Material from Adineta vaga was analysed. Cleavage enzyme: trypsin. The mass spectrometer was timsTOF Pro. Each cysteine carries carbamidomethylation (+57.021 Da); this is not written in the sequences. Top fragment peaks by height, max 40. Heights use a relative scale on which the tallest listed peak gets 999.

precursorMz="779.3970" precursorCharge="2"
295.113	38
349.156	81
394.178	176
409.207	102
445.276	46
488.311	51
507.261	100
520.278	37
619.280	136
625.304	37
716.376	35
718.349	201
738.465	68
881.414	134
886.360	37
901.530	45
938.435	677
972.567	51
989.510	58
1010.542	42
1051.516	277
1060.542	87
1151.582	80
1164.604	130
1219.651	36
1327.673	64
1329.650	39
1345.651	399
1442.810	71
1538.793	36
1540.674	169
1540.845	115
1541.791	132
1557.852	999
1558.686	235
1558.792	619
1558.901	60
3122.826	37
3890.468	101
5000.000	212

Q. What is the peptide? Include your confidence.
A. VMYLLGYVSNENR 99%

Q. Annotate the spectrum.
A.
- y5, 619.28
- y6, 718.35
- y7, 881.41
- y8, 938.44
- y9, 1051.52
- y10, 1164.60
- y11, 1327.67
- b3, 394.18
- b4, 507.26

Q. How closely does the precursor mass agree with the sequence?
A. Calculated m/z: 779.3901; error: +8.8 ppm.

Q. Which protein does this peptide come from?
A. Beta'-coat protein (B5AH80), residues 592 to 604; number of other genes with the same peptide: 19.